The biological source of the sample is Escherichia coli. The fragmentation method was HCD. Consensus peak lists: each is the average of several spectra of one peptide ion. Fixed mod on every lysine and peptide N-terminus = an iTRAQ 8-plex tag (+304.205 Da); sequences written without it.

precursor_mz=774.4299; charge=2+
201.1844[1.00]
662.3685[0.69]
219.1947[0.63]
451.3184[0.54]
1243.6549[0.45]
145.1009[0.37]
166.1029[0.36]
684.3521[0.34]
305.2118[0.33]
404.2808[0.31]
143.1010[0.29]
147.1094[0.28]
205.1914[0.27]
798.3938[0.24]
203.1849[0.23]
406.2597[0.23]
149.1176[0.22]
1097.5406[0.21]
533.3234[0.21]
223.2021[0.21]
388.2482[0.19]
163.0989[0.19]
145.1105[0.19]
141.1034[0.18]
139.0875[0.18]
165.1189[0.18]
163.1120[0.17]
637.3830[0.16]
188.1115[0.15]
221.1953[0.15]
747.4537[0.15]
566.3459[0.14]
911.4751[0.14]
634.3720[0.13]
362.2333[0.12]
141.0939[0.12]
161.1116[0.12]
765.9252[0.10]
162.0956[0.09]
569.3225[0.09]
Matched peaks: 451.3184: y1 +K | 566.3459: y2 +D | 637.3830: y3 +A | 406.2597: b1 +T | 569.3225: b2 +Y | 684.3521: b3 +D | 798.3938: b4 +N | 911.4751: b5 +L | 1097.5406: b7 +AD | 305.2118: cleaved tag
Call: TYDNLADK, 0.99
PTMs: only the fixed ones
Molecular formula: C54[13C]14H110N16[15N]2O22
Monoisotopic mass: 1546.8452 Da
Taxon: Escherichia coli